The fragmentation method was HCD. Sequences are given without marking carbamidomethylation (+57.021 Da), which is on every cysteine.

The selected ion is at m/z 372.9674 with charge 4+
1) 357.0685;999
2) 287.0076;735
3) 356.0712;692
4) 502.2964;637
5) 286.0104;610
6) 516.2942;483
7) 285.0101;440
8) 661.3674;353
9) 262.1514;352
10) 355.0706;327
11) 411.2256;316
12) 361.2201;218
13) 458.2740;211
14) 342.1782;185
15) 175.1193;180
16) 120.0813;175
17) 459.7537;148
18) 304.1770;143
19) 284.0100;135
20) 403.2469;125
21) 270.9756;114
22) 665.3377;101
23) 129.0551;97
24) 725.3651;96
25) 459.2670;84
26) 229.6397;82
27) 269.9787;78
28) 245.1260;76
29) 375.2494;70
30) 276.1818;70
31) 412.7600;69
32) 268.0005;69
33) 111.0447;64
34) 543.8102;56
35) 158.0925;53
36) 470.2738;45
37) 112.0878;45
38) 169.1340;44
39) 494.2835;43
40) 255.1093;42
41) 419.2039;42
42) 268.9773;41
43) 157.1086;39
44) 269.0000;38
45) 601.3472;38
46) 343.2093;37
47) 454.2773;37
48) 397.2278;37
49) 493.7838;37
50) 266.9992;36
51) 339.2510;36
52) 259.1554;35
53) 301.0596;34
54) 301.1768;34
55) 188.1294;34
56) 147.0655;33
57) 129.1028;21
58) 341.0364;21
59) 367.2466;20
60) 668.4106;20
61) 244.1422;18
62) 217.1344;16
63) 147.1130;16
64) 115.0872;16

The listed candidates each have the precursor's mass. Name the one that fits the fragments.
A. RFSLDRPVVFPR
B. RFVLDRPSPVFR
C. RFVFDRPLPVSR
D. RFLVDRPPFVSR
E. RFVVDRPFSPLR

Chosen: C (RFVFDRPLPVSR). Matching b and y ions: 2 for A, 4 for B, 15 for C, 4 for D and 4 for E.

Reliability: very strong, 99%
Fragment matches: 112.0878 (immonium R-17), 120.0813 (immonium F), 157.1086 (y1-18), 158.0925 (y1-17), 175.1193 (y1), 229.6397 (y4^2), 244.1422 (y2-18), 245.1260 (y2-17), 262.1514 (y2), 276.1818 (a2), 304.1770 (b2), 343.2093 (y3-18), 361.2201 (y3), 367.2466 (int. RPL), 375.2494 (a3), 403.2469 (b3), 411.2256 (b6^2), 412.7600 (y7^2), 419.2039 (int. FDR), 458.2740 (y4), 459.7537 (b7^2), 470.2738 (y8^2), 516.2942 (b8^2), 543.8102 (y9^2), 665.3377 (b5), 668.4106 (y6)